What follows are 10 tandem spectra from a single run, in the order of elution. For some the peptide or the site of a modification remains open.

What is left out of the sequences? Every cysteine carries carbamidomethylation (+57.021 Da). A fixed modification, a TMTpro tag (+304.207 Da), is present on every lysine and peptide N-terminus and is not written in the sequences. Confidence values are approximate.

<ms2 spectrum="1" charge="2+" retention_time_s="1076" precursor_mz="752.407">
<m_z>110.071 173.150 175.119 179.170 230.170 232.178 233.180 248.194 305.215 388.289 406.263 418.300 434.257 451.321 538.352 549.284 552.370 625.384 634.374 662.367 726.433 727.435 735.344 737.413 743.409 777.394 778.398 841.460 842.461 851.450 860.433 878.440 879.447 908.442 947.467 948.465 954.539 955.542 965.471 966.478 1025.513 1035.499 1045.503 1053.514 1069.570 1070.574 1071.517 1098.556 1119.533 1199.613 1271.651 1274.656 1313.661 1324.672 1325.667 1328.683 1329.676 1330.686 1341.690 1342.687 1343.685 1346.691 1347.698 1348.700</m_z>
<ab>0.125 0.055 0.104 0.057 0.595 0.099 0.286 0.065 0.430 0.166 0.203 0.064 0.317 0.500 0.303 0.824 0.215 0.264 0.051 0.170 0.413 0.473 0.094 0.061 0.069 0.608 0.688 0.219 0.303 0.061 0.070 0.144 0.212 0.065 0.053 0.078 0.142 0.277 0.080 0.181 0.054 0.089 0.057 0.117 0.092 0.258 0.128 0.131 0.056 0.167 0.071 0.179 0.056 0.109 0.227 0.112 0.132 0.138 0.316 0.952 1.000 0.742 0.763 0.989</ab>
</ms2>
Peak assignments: 451.321 [y1 +K], 538.352 [y2 +S], 625.384 [y3 +S], 726.433 [y4 +T], 841.460 [y5 +D], 954.539 [y6 +I], 1069.570 [y7 +D], 434.257 [b1 +E], 549.284 [b2 +D], 662.367 [b3 +I], 777.394 [b4 +D], 878.440 [b5 +T], 965.471 [b6 +S], 860.433 [b5-H2O], 947.467 [b6-H2O], 406.263 [a1], 634.374 [a3], 305.215 [cleaved tag], 727.435 [y4+i], 778.398 [b4+i], 842.461 [y5+i], 879.447 [b5+i], 948.465 [b6-H2O+i], 955.542 [y6+i], 966.478 [b6+i], 1070.574 [y7+i]
Putative IDs: {"EDIDTSSK via the M+1 peak": "90%"}
Theoretical neutral mass: 1501.8121 Da; Protein's organism: Homo sapiens; Order taken from the database: none

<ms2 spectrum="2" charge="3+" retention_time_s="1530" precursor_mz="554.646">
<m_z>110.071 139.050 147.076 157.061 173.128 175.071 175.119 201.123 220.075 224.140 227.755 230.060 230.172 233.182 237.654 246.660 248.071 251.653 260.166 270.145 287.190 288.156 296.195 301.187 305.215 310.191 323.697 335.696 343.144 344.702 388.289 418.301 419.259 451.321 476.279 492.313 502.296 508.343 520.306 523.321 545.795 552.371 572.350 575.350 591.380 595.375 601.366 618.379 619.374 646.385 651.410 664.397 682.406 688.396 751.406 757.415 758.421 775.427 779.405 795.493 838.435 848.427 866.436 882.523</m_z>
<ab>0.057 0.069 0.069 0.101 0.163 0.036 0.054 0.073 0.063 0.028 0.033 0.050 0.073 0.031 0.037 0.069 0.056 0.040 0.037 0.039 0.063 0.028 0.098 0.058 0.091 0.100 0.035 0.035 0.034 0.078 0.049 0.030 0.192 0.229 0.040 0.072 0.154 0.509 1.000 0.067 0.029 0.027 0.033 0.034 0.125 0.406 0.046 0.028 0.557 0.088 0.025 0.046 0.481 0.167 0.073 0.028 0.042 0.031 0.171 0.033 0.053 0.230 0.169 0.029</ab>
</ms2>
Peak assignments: 451.321 [y1 +K], 508.343 [y2 +G], 595.375 [y3 +S], 682.406 [y4 +S], 795.493 [y5 +L], 882.523 [y6 +S], 419.259 [b1 +N], 520.306 [b2 +T], 619.374 [b3 +V], 779.405 [b4 +C], 866.436 [b5 +S], 664.397 [y4-H2O], 502.296 [b2-H2O], 601.366 [b3-H2O], 848.427 [b5-H2O], 492.313 [a2], 591.380 [a3], 751.406 [a4], 147.076 [internal-SS-CO], 157.061 [internal-SS-H2O], 173.128 [internal-TV-CO], 175.071 [internal-SS], 201.123 [internal-TV], 220.075 [internal-CS-CO], 230.060 [internal-CS-H2O], 248.071 [internal-CS], 270.145 [internal-SLS-H2O], 288.156 [internal-SLS], 305.215 [cleaved tag]
Putative IDs: {"NTVCSLSSGK via the M+1 peak": "99%"}
Theoretical neutral mass: 1659.9111 Da; Protein's organism: Homo sapiens; Order taken from the database: none

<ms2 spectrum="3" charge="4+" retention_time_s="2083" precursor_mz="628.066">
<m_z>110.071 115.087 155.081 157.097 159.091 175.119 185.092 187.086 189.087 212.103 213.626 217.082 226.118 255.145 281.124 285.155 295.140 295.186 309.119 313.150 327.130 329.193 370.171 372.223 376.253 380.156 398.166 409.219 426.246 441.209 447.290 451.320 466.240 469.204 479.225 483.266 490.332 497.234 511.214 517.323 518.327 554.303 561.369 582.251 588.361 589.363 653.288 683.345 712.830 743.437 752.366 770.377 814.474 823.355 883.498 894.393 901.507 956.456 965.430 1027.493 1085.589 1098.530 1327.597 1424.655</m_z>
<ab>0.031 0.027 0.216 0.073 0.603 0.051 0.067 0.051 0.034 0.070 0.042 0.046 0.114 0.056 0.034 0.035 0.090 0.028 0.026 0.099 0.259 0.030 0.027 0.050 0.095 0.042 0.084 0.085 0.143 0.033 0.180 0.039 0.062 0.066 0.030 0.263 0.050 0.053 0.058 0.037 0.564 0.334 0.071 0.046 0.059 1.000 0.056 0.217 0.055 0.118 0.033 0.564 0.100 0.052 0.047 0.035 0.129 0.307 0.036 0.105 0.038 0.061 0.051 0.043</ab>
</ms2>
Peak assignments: 175.119 [y1 +R], 329.193 [y3 +GP], 426.246 [y4 +P], 213.626 [y4²⁺], 483.266 [y5 +G], 554.303 [y6 +A], 683.345 [y7 +E], 770.377 [y8 +S], 956.456 [y9 +W], 1027.493 [y10 +A], 1098.530 [y11 +A], 1327.597 [y14 +GGD], 1424.655 [y15 +P], 712.830 [y15²⁺], 376.253 [b1 +A], 447.290 [b2 +A], 518.327 [b3 +A], 589.363 [b4 +A], 743.437 [b6 +PG], 814.474 [b7 +A], 901.507 [b8 +S], 1085.589 [b10 +PS], 255.145 [y2-NH3], 409.219 [y4-NH3], 466.240 [y5-NH3], 752.366 [y8-H2O], 883.498 [b8-H2O], 490.332 [a3], 561.369 [a4], 155.081 [internal-PG], 157.097 [internal-SP-CO], 185.092 [internal-SP], 189.087 [internal-SE-CO], 212.103 [internal-PGG], 217.082 [internal-SE], 226.118 [internal-APG], 313.150 [internal-PGAS], 327.130 [internal-PGGD], 398.166 [internal-PGGDA], 469.204 [internal-PGGDAA], 497.234 [internal-PGASPS], 511.214 [internal-PSPGGD], 159.091 [imm. W]
Putative IDs: {"AAAAPGASPSPGGDAAWSEAGPGPR": "99%"}
Theoretical neutral mass: 2508.2318 Da; Protein's organism: Homo sapiens; Order taken from the database: P5-G6, P9-S10, G12-D14, G23-P24

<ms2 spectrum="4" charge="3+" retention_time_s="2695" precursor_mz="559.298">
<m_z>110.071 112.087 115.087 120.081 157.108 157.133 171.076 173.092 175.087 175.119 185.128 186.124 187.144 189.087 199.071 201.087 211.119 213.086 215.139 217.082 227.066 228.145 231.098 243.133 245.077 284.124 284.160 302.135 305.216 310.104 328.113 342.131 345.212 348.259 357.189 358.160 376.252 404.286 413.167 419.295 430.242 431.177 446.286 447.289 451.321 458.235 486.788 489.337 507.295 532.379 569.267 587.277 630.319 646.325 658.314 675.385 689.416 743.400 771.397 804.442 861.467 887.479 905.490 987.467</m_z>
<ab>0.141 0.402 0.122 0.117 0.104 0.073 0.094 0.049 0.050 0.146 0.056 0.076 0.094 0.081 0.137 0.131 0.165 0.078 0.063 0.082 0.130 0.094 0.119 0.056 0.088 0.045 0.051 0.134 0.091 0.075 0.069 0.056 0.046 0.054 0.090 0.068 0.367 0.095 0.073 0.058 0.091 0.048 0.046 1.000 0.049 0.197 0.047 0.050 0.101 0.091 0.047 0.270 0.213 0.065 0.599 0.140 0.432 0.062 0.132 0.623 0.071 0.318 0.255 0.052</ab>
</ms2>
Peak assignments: 175.119 [y1 +R], 357.189 [y3 +E[Dehydrated]A], 458.235 [y4 +T], 587.277 [y5 +E], 658.314 [y6 +A], 771.397 [y7 +L], 987.467 [y9 +DT], 376.252 [b1 +A], 447.289 [b2 +A], 689.416 [b4 +LE], 804.442 [b5 +D], 905.490 [b6 +T], 157.108 [y1-H2O], 228.145 [y2-H2O], 569.267 [y5-H2O], 887.479 [b6-H2O], 348.259 [a1], 419.295 [a2], 532.379 [a3], 157.133 [internal-AL-CO], 173.092 [internal-AE-CO], 185.128 [internal-AL], 187.144 [internal-TL-CO], 189.087 [internal-DT-CO], 199.071 [internal-DT-H2O], 201.087 [internal-AE], 213.086 [internal-TE[Dehydrated]], 215.139 [internal-TL], 217.082 [internal-DT], 227.066 [internal-ED-H2O], 231.098 [internal-ET], 243.133 [internal-LE], 245.077 [internal-ED], 284.124 [internal-TE[Dehydrated]A], 302.135 [internal-AET], 342.131 [internal-ETE[Dehydrated]], 358.160 [internal-LED], 413.167 [internal-AETE[Dehydrated]], 112.087 [imm. R-NH3], 305.216 [cleaved tag]
Putative IDs: {"AALEDTLAETE[Dehydrated]AR": "25%", "AALEDTLAET[Dehydrated]EAR": "25%"}
Positional isomers that this scan does not fully resolve.

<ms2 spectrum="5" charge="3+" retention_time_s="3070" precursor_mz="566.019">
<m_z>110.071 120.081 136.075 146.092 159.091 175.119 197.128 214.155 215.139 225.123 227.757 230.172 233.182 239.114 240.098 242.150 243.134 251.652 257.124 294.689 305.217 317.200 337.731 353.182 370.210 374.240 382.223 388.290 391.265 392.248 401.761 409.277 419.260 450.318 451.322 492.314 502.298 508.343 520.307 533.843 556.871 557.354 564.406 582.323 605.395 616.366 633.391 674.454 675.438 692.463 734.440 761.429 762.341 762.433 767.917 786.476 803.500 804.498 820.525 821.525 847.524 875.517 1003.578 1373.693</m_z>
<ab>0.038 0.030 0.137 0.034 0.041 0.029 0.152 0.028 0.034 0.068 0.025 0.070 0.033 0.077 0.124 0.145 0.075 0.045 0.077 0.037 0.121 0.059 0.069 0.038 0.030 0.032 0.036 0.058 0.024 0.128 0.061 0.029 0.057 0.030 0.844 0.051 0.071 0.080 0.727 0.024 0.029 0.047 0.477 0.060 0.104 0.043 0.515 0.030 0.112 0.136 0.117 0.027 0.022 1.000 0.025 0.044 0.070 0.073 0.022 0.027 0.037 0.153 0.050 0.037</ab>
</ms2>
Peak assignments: 451.322 [y1 +K], 564.406 [y2 +L], 692.463 [y3 +Q], 820.525 [y4 +Q], 392.248 [b1 +S], 520.307 [b2 +Q], 633.391 [b3 +L], 762.433 [b4 +E], 875.517 [b5 +L], 1003.578 [b6 +Q], 674.454 [y3-H2O], 675.438 [y3-NH3], 803.500 [y4-NH3], 502.298 [b2-H2O], 616.366 [b3-NH3], 492.314 [a2], 605.395 [a3], 734.440 [a4], 847.524 [a5], 214.155 [internal-QL-CO], 215.139 [internal-LE-CO], 225.123 [internal-LE-H2O], 242.150 [internal-QL], 243.134 [internal-LE], 257.124 [internal-QQ], 370.210 [internal-LQQ], 305.217 [cleaved tag], 804.498 [y4-NH3+i], 821.525 [y4+i]
Putative IDs: {"SQLELQQLK via the M+1 peak": "99%"}
Theoretical neutral mass: 1694.0224 Da; Protein's organism: Homo sapiens; Order taken from the database: none

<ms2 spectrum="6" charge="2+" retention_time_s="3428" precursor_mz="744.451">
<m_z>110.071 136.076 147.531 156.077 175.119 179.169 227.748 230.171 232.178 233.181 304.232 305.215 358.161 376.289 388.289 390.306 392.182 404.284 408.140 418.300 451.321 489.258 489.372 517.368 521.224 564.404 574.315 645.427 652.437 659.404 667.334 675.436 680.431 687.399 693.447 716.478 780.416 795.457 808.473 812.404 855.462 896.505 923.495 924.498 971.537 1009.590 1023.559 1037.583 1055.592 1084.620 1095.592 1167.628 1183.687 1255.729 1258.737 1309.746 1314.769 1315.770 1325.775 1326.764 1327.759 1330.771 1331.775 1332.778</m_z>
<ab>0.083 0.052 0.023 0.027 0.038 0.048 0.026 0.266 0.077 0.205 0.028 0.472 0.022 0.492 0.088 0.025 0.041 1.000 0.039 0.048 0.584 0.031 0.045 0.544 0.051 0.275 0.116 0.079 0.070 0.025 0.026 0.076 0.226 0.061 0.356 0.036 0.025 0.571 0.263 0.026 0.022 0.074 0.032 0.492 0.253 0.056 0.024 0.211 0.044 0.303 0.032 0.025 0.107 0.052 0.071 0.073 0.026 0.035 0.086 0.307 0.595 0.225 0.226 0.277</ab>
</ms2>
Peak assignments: 451.321 [y1 +K], 564.404 [y2 +I], 693.447 [y3 +E], 808.473 [y4 +D], 971.537 [y5 +Y], 1084.620 [y6 +L], 404.284 [b1 +V], 517.368 [b2 +L], 680.431 [b3 +Y], 795.457 [b4 +D], 924.498 [b5 +E], 1037.583 [b6 +I], 675.436 [y3-H2O], 376.289 [a1], 489.372 [a2], 652.437 [a3], 896.505 [a5], 1009.590 [a6], 358.161 [internal-DEI], 392.182 [internal-LYD], 408.140 [internal-YDE], 521.224 [internal-LYDE], 136.076 [imm. Y], 305.215 [cleaved tag]
Putative IDs: {"VLYDEIK": "65%", "VLYDELK": "30%"}
The I/L forms fit the peaks equally well.

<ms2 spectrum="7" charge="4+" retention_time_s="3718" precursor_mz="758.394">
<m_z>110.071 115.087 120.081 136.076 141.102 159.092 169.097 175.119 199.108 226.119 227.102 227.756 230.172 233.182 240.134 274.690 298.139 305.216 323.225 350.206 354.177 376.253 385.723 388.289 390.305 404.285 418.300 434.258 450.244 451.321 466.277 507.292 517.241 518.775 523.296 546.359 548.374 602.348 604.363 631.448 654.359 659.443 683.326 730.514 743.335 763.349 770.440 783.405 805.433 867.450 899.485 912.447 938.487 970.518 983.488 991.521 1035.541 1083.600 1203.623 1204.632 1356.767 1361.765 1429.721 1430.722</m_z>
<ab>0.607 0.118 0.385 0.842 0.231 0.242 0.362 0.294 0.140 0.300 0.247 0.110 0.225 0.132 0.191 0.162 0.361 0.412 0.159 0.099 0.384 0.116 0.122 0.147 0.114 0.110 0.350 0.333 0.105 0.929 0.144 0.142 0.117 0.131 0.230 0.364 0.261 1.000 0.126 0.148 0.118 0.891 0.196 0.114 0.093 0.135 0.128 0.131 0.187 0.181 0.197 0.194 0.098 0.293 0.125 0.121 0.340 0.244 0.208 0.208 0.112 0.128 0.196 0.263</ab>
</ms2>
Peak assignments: 175.119 [y1 +R], 466.277 [y4 +PPP], 523.296 [y5 +G], 683.326 [y6 +C], 867.450 [y8 +AL], 938.487 [y9 +A], 1035.541 [y10 +P], 1203.623 [y12 +PA], 1429.721 [y14 +PE], 434.258 [b1 +E], 602.348 [b3 +PA], 770.440 [b5 +PA], 899.485 [b6 +E], 970.518 [b7 +A], 1083.600 [b8 +L], 240.134 [internal-APA], 298.139 [internal-PAE], 354.177 [internal-PQQ], 517.241 [internal-PQQY], 743.335 [internal-PQQYPE], 136.076 [imm. Y], 305.216 [cleaved tag], 1204.632 [y12+i], 1430.722 [y14+i]
Putative IDs: {"EPAPAEALPQQYPEPAPAALCGPPPR via the M+2 peak": "90%", "EPAPAEALPQ[Deamidated]QYPEPAPAALCGPPPR via the M+1 peak": "5%", "EPAPAEALPQQ[Deamidated]YPEPAPAALCGPPPR via the M+1 peak": "5%"}
Deamidation and a 13C precursor both add about 1 Da.
Theoretical neutral mass: 3027.5449 Da; Protein's organism: Homo sapiens; Order taken from the database: P2-A3, P4-A5, P9-Y12, P13-E14, P15-A16, A19-L20

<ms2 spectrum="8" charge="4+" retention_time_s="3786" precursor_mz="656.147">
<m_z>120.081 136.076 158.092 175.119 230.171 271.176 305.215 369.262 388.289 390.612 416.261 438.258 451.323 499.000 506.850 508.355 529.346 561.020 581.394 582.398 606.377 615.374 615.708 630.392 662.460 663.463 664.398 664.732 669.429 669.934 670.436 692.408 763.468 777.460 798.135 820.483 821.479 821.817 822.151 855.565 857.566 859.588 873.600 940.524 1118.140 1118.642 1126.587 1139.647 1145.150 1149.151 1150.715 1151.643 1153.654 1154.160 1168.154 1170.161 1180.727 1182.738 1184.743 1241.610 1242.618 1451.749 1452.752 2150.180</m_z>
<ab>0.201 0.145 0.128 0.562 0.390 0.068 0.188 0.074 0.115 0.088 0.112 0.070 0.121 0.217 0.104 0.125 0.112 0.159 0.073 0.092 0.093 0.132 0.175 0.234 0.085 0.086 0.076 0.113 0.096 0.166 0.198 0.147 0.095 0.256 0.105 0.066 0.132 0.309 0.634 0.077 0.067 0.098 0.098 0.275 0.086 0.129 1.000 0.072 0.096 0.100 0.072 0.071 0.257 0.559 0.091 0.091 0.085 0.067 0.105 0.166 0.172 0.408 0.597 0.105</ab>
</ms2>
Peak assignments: 175.119 [y1 +R], 416.261 [y3 +QI], 529.346 [y4 +L], 630.392 [y5 +T], 777.460 [y6 +F], 940.524 [y7 +Y], 1126.587 [y9 +GE], 1241.610 [y10 +D], 1451.749 [y12 +PL], 369.262 [b1²⁺ +K], 390.612 [b2³⁺ +K], 499.000 [b5³⁺ +PLD], 561.020 [b7³⁺ +GE], 615.374 [b8³⁺ +Y], 664.398 [b9³⁺ +F], 158.092 [y1-NH3], 271.176 [y2-NH3], 120.081 [imm. F], 136.076 [imm. Y], 305.215 [cleaved tag], 615.708 [b8³⁺+i], 664.732 [b9³⁺+i], 1242.618 [y10+i], 1452.752 [y12+i]
Putative IDs: {"KKPLDGEYFTLQIR via the M+1 peak": "99%"}
Theoretical neutral mass: 2619.5570 Da; Protein's organism: Homo sapiens; Order taken from the database: P3-L4, G6-E7, Q12-I13

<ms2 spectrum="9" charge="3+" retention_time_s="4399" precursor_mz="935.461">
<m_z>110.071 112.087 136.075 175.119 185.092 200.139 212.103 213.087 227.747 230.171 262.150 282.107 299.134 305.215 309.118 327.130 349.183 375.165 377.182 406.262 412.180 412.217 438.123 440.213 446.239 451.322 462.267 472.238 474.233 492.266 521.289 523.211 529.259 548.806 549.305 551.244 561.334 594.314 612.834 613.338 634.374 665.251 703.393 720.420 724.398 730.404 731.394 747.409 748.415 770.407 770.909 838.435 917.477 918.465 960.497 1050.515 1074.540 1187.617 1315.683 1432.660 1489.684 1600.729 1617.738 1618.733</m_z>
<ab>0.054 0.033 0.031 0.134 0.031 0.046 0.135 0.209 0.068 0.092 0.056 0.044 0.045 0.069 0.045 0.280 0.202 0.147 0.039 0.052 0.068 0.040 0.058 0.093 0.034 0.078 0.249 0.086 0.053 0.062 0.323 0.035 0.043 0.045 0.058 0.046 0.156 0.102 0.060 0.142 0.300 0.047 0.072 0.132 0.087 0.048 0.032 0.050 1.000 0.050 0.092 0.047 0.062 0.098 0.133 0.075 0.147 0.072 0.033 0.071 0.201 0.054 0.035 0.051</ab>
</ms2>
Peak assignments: 175.119 [y1 +R], 262.150 [y2 +S], 349.183 [y3 +S], 462.267 [y4 +L], 561.334 [y5 +V], 724.398 [y6 +Y], 838.435 [y7 +N], 1050.515 [y9 +DP], 1432.660 [y13], 1489.684 [y14 +G], 1617.738 [y15 +Q], 406.262 [b1 +T], 521.289 [b2 +D], 634.374 [b3 +L], 748.415 [b4 +N], 960.497 [b6 +PD], 1074.540 [b7 +N], 1187.617 [b8 +L], 1315.683 [b9 +Q], 917.477 [y8-H2O], 918.465 [y8-NH3], 1600.729 [y15-NH3], 730.404 [b4-H2O], 731.394 [b4-NH3], 720.420 [a4], 185.092 [internal-PD-CO], 212.103 [internal-NP], 213.087 [internal-PD], 327.130 [internal-NPD], 375.165 [internal-PNY], 377.182 [internal-NYV], 440.213 [internal-DLNP], 474.233 [internal-PNYV], 112.087 [imm. R-NH3], 136.075 [imm. Y], 305.215 [cleaved tag], 1618.733 [y15+i]
Putative IDs: {"TDLNPDNLQGGD[Dehydrated]DLDPNYVLSSR": "45%", "TDLNPDNLQGGDD[Dehydrated]LDPNYVLSSR": "40%"}
Positional isomers that this scan does not fully resolve.
Protein's organism: Homo sapiens

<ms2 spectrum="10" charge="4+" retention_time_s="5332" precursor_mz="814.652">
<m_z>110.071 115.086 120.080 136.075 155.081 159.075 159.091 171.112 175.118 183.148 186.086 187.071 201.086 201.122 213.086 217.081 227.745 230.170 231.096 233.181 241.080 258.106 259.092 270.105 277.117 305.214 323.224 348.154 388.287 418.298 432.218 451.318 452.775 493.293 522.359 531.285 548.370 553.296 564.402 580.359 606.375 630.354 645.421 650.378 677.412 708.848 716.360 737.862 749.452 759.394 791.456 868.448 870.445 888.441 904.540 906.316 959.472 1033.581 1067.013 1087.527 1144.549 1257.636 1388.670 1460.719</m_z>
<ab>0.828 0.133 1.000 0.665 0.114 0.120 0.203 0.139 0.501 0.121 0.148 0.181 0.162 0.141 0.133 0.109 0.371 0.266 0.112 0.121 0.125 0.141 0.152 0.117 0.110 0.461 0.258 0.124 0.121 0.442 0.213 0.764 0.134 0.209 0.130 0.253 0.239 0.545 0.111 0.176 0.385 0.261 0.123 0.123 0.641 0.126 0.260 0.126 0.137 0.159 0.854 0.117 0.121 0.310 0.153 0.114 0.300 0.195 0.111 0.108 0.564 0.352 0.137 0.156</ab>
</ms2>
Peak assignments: 175.118 [y1 +R], 432.218 [y3 +QE], 531.285 [y4 +V], 630.354 [y5 +V], 759.394 [y6 +E], 888.441 [y7 +E], 959.472 [y8 +A], 1087.527 [y9 +Q], 1144.549 [y10 +G], 1257.636 [y11 +L], 1388.670 [y12 +M], 493.293 [b2 +ST], 606.375 [b3 +L], 677.412 [b4 +A], 791.456 [b5 +N], 904.540 [b6 +L], 1033.581 [b7 +E], 159.075 [internal-EG-CO], 171.112 [internal-LG], 186.086 [internal-AN], 187.071 [internal-EG], 201.086 [internal-EA], 213.086 [internal-ET-H2O], 231.096 [internal-ET], 241.080 [internal-EE-H2O], 258.106 [internal-QE], 259.092 [internal-EE], 277.117 [internal-FE], 348.154 [internal-FEA], 120.080 [imm. F], 305.214 [cleaved tag]
Putative IDs: {"STLANLEGEETFEAAMLGQAEEVVQER": "99%"}
Theoretical neutral mass: 3254.5937 Da; Protein's organism: Homo sapiens; Cleavage: one end was not made by the enzyme; Order taken from the database: S1-T2, G8-A15, Q25-E26

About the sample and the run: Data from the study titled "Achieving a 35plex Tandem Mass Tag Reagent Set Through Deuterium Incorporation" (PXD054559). Species sampled: Homo sapiens. The study extends TMTpro isobaric tagging to a 35-plex set by adding deuterium-containing reporter variants, normalising non-deuterated and deuterated channels as separate sub-plexes joined by a bridge channel. The approach was applied to compare protein expression between human cell lines and to a cysteine chemoproteomics experiment for compounds binding Pin1 cysteine-113. Conditions of this sample: material: cells. The peptides come from proteins digested with trypsin. Peptide fragmentation: HCD.